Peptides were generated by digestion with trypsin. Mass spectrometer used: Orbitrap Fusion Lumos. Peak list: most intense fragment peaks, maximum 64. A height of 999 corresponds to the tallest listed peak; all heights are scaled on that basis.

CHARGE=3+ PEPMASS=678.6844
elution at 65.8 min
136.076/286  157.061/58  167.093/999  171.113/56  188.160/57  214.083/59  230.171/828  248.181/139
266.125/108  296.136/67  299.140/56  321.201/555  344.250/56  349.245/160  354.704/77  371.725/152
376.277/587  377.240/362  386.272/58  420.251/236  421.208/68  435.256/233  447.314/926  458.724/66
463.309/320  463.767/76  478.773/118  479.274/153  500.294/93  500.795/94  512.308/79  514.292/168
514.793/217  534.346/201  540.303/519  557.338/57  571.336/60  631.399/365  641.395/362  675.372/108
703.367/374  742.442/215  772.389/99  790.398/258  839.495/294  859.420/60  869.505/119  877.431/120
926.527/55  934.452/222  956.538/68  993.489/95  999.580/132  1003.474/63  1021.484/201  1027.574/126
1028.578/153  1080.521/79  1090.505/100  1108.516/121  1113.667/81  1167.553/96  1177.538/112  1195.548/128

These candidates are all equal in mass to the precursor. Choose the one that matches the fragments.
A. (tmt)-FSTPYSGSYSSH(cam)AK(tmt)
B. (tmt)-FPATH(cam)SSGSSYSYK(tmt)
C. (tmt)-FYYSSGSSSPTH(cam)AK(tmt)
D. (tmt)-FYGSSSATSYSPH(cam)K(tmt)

Answer: C

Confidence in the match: strong
Peak labels:
imm(Y)	136.076
intact tag	230.171
H(cam)A internal	266.125
TH(cam) internal	296.136
y(3)++	321.201
a(1)+	349.245
y(4)++	371.725
y(1)+	376.277
b(1)+	377.240
y(5)++	420.251
y(2)+	447.314
y(6)++	463.767
a(2)+	512.308
b(2)+	540.303
y(3)+	641.395
a(3)+	675.372
b(3)+	703.367
y(4)+	742.442
b(4)-H2O+	772.389
b(4)+	790.398
y(5)+	839.495
b(5)-H2O+	859.420
b(5)+	877.431
y(6)+	926.527
b(6)+	934.452
a(7)+	993.489
b(7)-H2O+	1003.474
b(7)+	1021.484
a(8)+	1080.521
b(8)-H2O+	1090.505
b(8)+	1108.516
a(9)+	1167.553
b(9)-H2O+	1177.538
b(9)+	1195.548